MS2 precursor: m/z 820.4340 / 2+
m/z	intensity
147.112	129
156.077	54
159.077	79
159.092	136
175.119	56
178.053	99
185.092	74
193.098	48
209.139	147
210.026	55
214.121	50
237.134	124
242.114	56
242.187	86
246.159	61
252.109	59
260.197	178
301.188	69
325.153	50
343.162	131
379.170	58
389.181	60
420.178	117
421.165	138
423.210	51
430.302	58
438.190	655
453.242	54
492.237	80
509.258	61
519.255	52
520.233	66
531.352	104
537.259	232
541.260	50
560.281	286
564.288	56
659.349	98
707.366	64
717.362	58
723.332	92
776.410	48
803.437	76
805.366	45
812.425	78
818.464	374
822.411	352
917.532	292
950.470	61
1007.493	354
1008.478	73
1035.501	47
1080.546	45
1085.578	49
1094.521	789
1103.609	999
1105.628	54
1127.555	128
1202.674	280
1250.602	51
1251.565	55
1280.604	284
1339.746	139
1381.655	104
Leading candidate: WNHVWVGTETGILK
Posterior probability: 99%
PTMs: none
Chemical formula: C77H114N20O20
Calculated monoisotopic mass: 1638.8518 Da
Precursor mass error: +1.0 ppm
Matched intensity: 55%
Bonds covered: 9 of 13
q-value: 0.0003
Protein: WD repeat-containing protein 74 (Wdr74, Q8VCG3)
Position in protein: 8-21
Taxon: Mus musculus
Fragment assignments: 147.11 [y1], 159.08 [internal GT], 159.09 [imm W], 209.14 [internal HV-28], 237.13 [internal HV], 242.19 [y2-18], 252.11 [internal NH], 260.20 [y2], 420.18 [b3-18], 421.17 [b3-17], 430.30 [y4], 438.19 [b3], 519.26 [b4-18], 520.23 [b4-17], 531.35 [y5], 537.26 [b4], 723.33 [b5], 805.37 [b6-17], 818.46 [y8], 822.41 [b6], 917.53 [y9], 1103.61 [y10], 1202.67 [y11], 1339.75 [y12]

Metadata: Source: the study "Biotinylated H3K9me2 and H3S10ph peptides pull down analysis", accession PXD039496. Taxon: Mus musculus. Conditions of this sample: strain: EGFP-SSC cell line; material: spermatogonial stem cell lysate; treatment: H3K9me2 peptide bait; time: 48 h differentiation co-culture; extract: biotin-streptavidin peptide pull-down, on-bead digest. Proteolysis: trypsin. Mass spectrometer used: Orbitrap Fusion Lumos. Note that fragments of known charge are reported as if singly charged.